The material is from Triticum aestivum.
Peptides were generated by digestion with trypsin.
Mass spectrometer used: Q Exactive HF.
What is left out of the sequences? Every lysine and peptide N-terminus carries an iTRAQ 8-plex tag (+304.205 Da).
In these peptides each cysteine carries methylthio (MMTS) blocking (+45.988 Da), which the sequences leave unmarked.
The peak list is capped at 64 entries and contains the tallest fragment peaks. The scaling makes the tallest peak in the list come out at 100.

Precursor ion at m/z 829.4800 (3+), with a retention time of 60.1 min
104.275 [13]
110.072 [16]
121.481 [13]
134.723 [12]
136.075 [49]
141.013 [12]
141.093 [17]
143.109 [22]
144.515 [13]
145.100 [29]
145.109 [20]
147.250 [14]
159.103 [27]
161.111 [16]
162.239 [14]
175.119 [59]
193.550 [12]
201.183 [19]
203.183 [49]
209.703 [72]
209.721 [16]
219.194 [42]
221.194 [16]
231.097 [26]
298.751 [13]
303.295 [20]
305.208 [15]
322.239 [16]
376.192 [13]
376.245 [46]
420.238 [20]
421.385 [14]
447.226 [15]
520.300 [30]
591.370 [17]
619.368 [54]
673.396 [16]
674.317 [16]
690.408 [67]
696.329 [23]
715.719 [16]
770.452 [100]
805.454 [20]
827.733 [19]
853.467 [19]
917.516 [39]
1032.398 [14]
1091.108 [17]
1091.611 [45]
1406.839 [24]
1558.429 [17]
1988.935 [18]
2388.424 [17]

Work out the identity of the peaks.
175.12: y1+ +R
376.19: y3+ +NS
447.23: y4+ +A
673.40: y6+ +LL
770.45: y7+ +P
917.52: y8+ +F
1406.84: y10+ +GK
376.25: b1+ +A
520.30: b3+ +SG
619.37: b4+ +V
690.41: b5+ +A
853.47: b6+ +Y
591.37: a4+
136.08: Y immonium

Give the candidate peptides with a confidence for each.
ASGVAYQVGKFPLLANSR (prob. 0.99)

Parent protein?
Dihydrolipoyl dehydrogenase (LOC123114079, W5A874), residues 405 to 422 (shared; other genes: 1).

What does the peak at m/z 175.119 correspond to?
The peak at m/z 175.119 is the ion y1+, which here means the last residue (R), charge 1+.